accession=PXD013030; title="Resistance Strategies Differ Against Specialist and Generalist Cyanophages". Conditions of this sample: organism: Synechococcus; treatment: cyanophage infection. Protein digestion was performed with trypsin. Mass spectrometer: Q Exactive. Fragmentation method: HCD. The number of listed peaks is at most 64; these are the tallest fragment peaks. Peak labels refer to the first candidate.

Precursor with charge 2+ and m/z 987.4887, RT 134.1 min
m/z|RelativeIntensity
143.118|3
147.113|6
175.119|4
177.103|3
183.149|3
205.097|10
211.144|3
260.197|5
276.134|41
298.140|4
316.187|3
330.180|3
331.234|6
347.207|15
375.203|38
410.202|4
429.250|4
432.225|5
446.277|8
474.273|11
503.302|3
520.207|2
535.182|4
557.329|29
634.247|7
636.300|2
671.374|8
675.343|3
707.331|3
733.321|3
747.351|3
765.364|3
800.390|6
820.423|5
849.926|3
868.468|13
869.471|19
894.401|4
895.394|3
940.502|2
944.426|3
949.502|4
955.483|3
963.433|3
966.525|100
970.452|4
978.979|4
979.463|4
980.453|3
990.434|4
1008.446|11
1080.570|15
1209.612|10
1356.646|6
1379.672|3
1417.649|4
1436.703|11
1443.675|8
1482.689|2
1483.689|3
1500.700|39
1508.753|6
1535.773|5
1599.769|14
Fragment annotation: 147.113 y1 | 177.103 a2 | 205.097 b2 | 260.197 y2 | 276.134 b3 | 298.140 int(PEA) | 331.234 y3 | 347.207 a4 | 375.203 b4 | 410.202 int(NPPT) | 446.277 a5 | 474.273 b5 | 557.329 y5 | 636.300 int(PPTNPE) | 671.374 y6 | 747.351 b8-H2O | 765.364 b8 | 800.390 y15(2+) | 849.926 y16(2+) | 869.471 y8 | 894.401 b9 | 949.502 y9-NH3 | 955.483 p-CH4SO(2+) | 966.525 y9 | 978.979 p-NH3(2+) | 980.453 a10 | 990.434 b10-H2O | 1008.446 b10 | 1080.570 y10 | 1209.612 y11 | 1356.646 y12 | 1379.672 y13-CH4SO | 1417.649 b14 | 1436.703 y14-CH4SO | 1443.675 y13 | 1482.689 y14-H2O | 1483.689 y14-H2O iso1 | 1500.700 y14 | 1535.773 y15-CH4SO | 1599.769 y15
Peptide call: GFAVVGSM[Oxidation]ENPPTNPEAIK
ID confidence: 0.99
Chemical formula: C86H136N22O29S
Monoisotopic mass: 1972.9564 Da
Mass error: +3.3 ppm
Explained intensity: 83%
Backbone bonds with an ion: 15 of 18
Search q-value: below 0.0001
Measured neutral mass: 1972.963 Da